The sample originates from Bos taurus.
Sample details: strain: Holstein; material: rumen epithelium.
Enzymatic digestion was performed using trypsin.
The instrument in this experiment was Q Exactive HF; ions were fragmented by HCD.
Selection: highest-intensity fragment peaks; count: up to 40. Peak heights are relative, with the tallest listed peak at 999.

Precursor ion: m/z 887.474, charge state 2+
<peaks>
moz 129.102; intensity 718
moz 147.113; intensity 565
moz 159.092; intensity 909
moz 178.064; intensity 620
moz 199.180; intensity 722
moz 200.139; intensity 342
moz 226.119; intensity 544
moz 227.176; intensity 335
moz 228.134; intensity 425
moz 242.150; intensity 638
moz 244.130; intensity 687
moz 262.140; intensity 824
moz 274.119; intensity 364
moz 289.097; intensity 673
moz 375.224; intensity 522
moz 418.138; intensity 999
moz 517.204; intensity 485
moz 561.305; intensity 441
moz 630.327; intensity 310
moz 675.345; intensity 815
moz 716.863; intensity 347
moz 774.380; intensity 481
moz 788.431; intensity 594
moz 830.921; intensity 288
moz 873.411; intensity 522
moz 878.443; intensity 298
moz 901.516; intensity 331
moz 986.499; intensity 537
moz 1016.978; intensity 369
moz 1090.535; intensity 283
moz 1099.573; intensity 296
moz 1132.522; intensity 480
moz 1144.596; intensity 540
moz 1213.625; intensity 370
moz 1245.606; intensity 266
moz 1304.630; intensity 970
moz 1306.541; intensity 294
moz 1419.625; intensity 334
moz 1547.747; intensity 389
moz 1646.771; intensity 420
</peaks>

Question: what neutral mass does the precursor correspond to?
1772.933 Da = 2 × (m/z − 1.00728).

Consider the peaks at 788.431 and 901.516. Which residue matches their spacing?
Spacing 113.085 -> leucine or isoleucine (L/I), residue mass 113.084.

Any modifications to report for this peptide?
Yes, the peptide has carbamidomethylation on C5.

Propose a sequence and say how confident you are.
ILDKC(+57.02)NEIINWLDK
Estimated confidence: strong
Runners-up: n/a

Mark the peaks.
| m/z | ion |
|---|---|
| 129.102 | y1-H2O |
| 147.113 | y1 |
| 159.092 | immonium W |
| 199.180 | a2 |
| 200.139 | IN-CO internal |
| 227.176 | b2 |
| 228.134 | IN internal |
| 244.130 | y2-H2O |
| 262.140 | y2 |
| 375.224 | y3 |
| 517.204 | C(+57.02)NEI internal |
| 561.305 | y4 |
| 630.327 | b5 |
| 675.345 | y5 |
| 716.863 | y11++ |
| 774.380 | y12++ |
| 788.431 | y6 |
| 830.921 | y13++ |
| 873.411 | b7 |
| 901.516 | y7 |
| 986.499 | b8 |
| 1099.573 | b9 |
| 1144.596 | y9 |
| 1213.625 | b10 |
| 1304.630 | y10 |
| 1547.747 | y12 |

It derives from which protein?
Heat shock cognate 71 kDa protein (HSPA8, P19120), residues 570 to 583.

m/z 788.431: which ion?
m/z 788.431, ion y6, the last 6 residues (INWLDK), charge 1+.